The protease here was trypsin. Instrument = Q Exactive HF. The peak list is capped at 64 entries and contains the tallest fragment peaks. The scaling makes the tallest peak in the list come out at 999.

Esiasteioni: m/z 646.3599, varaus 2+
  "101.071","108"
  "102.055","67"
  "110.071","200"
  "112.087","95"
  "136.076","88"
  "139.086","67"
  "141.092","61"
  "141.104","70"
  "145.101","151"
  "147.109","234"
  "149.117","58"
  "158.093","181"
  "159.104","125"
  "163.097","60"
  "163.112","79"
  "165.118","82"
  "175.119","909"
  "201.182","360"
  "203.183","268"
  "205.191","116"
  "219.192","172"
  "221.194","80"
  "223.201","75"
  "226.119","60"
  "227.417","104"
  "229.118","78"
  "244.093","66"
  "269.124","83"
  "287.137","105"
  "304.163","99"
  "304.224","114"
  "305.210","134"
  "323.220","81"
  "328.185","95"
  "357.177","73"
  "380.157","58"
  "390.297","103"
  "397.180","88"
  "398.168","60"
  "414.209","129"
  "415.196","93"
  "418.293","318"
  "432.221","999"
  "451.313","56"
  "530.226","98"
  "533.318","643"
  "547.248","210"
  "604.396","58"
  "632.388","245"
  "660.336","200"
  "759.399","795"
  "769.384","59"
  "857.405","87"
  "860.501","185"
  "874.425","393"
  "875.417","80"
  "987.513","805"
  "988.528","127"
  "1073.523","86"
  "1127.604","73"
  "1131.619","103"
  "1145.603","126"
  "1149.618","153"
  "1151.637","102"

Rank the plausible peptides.
[iTRAQ8plex]-LDVLDQER (prob. 99%)

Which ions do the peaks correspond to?
  101.071 imm(Q)
  102.055 imm(E)
  112.087 imm(R-NH3)
  158.093 y1-NH3
  175.119 y1
  229.118 internal LD
  244.093 internal DQ
  287.137 y2-NH3
  304.163 y2
  305.210 cleaved tag
  328.185 internal DVL
  357.177 internal LDQ
  390.297 a1
  414.209 y3-H2O
  415.196 y3-NH3
  418.293 b1
  432.221 y3
  530.226 y4-NH3
  533.318 b2
  547.248 y4
  604.396 a3
  632.388 b3
  660.336 y5
  759.399 y6
  857.405 y7-NH3
  860.501 b5
  874.425 y7

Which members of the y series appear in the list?
y1, y2, y3, y4, y5, y6 and y7.

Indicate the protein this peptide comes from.
Spectrin alpha chain, non-erythrocytic 1 (A0A8C2SGB4), residues 1420 to 1427; it is shared, with other genes numbering 4.

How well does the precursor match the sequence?
The expected m/z is 646.3616, making the error -2.6 ppm.

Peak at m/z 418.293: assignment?
m/z 418.293 represents b1, namely the first residue (L), charge 1+.